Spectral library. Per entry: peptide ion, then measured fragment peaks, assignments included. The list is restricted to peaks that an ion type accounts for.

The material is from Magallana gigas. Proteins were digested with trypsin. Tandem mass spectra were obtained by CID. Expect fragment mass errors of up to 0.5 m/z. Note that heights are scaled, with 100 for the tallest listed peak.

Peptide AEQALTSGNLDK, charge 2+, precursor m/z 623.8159
[201.11] 3.5 (b2)
[262.14] 13.2 (y2)
[329.11] 8.7 (b3)
[357.24] 2.9 (y3-H2O)
[375.22] 6.5 (y3)
[400.21] 15.9 (b4)
[424.23] 2.4 (y8²⁺)
[485.36] 6.5 (a5)
[489.39] 9.6 (y4)
[495.31] 6.4 (b5-H2O)
[513.26] 49.3 (b5)
[514.93] 27.9 (y10-H2O²⁺)
[523.87] 36.3 (y10²⁺)
[546.39] 46.2 (y5)
[588.43] 2.4 (y11²⁺)
[596.36] 17.5 (b6-H2O)
[614.32] 30.7 (b6)
[614.97] 85.8 (p-H2O²⁺)
[633.44] 19.3 (y6)
[683.44] 16.4 (b7-H2O)
[701.41] 16.7 (b7)
[716.46] 3.6 (y7-H2O)
[717.39] 6.0 (y7-NH3)
[734.40] 100.0 (y7)
[740.39] 3.2 (b8-H2O)
[758.42] 5.9 (b8)
[847.47] 43.2 (y8)
[872.57] 5.9 (b9)
[918.51] 34.9 (y9)
[967.51] 4.0 (b10-H2O)
[985.45] 21.5 (b10)
[1046.60] 10.2 (y10)
[1100.45] 14.7 (b11)
Posterior probability: 0.99